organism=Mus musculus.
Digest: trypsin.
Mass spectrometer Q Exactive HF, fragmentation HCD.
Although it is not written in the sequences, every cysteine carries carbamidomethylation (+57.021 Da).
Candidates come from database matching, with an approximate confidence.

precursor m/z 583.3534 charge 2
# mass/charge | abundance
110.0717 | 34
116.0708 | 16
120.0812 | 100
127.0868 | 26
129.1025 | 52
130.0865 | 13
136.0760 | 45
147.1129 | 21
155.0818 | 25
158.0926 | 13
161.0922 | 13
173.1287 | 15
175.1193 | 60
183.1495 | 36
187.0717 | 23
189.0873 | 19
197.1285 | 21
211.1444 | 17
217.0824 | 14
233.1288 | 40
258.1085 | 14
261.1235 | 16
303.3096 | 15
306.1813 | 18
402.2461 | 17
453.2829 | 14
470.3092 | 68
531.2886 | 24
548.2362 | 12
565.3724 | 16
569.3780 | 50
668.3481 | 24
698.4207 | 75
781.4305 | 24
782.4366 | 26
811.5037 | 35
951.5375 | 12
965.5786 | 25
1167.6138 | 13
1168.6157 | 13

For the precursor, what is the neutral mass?
The value is 1164.692 Da, the product of (m/z − 1.00728) and 2.

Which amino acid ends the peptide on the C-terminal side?
Residue: arginine (R).

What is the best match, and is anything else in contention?
1. VTGPIEVPVVR 99%

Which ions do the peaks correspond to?
175.1193 y1, 470.3092 y4, 569.3780 y5, 698.4207 y6, 811.5037 y7, 965.5786 y9, 158.0926 y1-NH3, 453.2829 y4-NH3, 173.1287 a2

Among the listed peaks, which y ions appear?
y1, y4, y5, y6, y7 and y9.